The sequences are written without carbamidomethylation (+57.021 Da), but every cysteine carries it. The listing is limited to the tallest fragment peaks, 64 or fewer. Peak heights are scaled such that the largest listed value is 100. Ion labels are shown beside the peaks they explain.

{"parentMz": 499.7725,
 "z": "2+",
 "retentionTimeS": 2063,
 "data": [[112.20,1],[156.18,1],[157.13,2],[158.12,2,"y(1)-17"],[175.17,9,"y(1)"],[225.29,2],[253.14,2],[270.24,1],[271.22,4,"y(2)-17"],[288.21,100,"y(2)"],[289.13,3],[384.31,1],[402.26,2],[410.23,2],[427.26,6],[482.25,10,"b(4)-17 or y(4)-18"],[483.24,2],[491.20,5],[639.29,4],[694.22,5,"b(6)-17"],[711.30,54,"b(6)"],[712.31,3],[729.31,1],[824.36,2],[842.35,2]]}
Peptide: RLNDPDLR
Estimated confidence: almost certain
Modifications: none | Chemical formula: C41H71N15O14 | Monoisotopic mass: 997.5305 Da | Error: -0.0 ppm | Explained intensity: 81% | Bond coverage: 2 of 7 | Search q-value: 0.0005 | From protein: Uncharacterized protein (SPN3US_0043, G5DED6) | Measured neutral mass: 997.530 Da

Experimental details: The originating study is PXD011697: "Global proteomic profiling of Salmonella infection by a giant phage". organism=Salmonella phage SPN3US. The study asks whether mass spectrometry can characterise the proteome of the giant Salmonella phage SPN3US during liquid infection of Salmonella Typhimurium. Cultures were infected with phage or mock-infected with buffer and sampled at several time points after infection. Whole-cell proteins were separated by SDS-PAGE and each lane was cut into slices for LC-MS/MS. Conditions of this sample: material: cells; medium: M9CA medium with glucose. Cleaved with trypsin. Source instrument: Orbitrap Fusion Lumos. Fragment tolerance: 0.5 m/z.